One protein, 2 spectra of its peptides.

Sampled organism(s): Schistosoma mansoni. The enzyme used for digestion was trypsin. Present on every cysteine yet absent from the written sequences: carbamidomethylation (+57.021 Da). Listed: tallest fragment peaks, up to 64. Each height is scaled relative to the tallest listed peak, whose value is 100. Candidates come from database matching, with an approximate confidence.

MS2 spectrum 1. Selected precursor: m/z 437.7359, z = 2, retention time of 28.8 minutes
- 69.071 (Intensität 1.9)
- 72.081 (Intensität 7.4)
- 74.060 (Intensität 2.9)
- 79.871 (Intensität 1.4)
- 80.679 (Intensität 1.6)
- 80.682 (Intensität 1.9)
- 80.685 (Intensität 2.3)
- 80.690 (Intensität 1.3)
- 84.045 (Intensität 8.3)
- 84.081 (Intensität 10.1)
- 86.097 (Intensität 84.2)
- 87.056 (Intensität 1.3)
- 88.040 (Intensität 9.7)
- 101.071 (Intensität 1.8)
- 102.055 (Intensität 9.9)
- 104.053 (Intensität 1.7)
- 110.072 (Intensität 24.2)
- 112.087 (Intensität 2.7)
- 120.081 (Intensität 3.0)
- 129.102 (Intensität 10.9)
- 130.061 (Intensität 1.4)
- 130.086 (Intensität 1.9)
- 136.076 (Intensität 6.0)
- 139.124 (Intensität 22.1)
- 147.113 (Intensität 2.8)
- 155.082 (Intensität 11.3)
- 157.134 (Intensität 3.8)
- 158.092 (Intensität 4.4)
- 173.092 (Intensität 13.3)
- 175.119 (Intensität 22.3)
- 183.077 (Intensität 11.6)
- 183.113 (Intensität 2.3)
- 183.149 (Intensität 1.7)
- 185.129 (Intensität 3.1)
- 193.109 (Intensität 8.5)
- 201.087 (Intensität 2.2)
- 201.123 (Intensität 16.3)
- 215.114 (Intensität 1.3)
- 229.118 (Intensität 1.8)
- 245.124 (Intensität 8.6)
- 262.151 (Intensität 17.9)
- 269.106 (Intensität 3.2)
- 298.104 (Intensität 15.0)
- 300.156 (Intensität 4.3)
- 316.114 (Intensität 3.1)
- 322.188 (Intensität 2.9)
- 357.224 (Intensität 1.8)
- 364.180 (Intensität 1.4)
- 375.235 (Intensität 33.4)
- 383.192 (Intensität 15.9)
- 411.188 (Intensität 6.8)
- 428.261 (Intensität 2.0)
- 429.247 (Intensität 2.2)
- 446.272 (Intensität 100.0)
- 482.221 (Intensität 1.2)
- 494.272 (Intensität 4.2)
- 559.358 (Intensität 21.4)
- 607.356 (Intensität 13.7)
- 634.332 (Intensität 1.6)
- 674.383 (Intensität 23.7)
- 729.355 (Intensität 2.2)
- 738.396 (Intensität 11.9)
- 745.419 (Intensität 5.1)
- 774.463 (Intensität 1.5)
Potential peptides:
  EADIAISR | 99%
Annotated peaks:
mz,ion
175.119,y(1)+
262.151,y(2)+
375.235,y(3)+
446.272,y(4)+
559.358,y(5)+
674.383,y(6)+
745.419,y(7)+
201.087,b(2)+
316.114,b(3)+
158.092,y(1)-NH3+
245.124,y(2)-NH3+
357.224,y(3)-H2O+
428.261,y(4)-H2O+
429.247,y(4)-NH3+
183.077,b(2)-H2O+
298.104,b(3)-H2O+
411.188,b(4)-H2O+
482.221,b(5)-H2O+
102.055,a(1)+
173.092,a(2)+
157.134,internal IA-CO
183.113,internal IS-H2O
185.129,internal IA
201.123,internal IS
229.118,internal DI
300.156,internal ADI
84.045,E-H2O immonium
86.097,L/I immonium
88.040,D immonium
112.087,R-NH3 immonium

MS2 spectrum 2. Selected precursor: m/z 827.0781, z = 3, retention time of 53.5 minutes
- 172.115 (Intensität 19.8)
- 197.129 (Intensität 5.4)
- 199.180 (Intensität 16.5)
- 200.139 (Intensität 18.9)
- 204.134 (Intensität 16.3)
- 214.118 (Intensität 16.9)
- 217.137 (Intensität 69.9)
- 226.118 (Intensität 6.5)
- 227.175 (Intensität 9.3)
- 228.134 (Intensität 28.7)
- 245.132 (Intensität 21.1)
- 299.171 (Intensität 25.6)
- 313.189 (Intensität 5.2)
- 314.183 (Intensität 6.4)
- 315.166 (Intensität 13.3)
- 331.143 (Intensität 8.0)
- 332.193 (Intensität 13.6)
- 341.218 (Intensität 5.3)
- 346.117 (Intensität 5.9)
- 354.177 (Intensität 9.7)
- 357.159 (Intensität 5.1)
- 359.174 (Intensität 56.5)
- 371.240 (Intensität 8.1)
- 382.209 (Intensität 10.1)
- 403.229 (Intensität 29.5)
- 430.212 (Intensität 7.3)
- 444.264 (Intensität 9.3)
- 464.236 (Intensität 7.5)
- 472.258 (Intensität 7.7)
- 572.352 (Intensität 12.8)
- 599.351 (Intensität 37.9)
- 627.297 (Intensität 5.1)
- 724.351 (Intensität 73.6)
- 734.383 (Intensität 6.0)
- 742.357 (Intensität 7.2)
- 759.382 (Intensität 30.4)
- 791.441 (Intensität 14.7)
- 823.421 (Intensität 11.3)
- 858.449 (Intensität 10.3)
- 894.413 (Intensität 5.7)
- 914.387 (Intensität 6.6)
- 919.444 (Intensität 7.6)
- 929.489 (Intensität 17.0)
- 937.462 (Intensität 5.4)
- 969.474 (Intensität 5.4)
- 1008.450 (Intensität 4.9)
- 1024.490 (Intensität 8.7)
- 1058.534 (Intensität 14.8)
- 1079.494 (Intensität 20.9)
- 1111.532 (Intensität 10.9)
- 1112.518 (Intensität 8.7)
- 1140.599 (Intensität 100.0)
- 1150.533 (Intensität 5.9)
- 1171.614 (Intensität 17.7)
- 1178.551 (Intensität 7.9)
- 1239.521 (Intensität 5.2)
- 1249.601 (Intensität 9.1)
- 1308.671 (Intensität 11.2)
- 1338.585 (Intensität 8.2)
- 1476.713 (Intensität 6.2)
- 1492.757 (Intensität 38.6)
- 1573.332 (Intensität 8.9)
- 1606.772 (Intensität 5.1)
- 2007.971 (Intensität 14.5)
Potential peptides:
  MINLAVCANPSHLEAVCPVAQGK | 99%
Annotated peaks:
mz,ion
204.134,y(2)+
332.193,y(3)+
403.229,y(4)+
599.351,y(6)+
759.382,y(7)+
858.449,y(8)+
929.489,y(9)+
1058.534,y(10)+
1171.614,y(11)+
1308.671,y(12)+
1492.757,y(14)+
919.444,y(17)++
2007.971,y(19)+
245.132,b(2)+
359.174,b(3)+
472.258,b(4)+
314.183,y(3)-H2O+
315.166,y(3)-NH3+
742.357,y(7)-NH3+
217.137,a(2)+
444.264,a(4)+
197.129,internal PV
200.139,internal IN-CO
228.134,internal IN
299.171,internal NLA
331.143,internal AVC
341.218,internal INL
346.117,internal CAN
357.159,internal VCP

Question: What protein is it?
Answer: 2-oxoglutarate dehydrogenase complex component E1 (A0A3Q0KF78).

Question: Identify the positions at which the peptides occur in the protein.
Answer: MINLAVCANPSHLEAVCPVAQGK (348-370), EADIAISR (900-907).

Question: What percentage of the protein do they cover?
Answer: Out of 1001 residues, 31; that is 3%.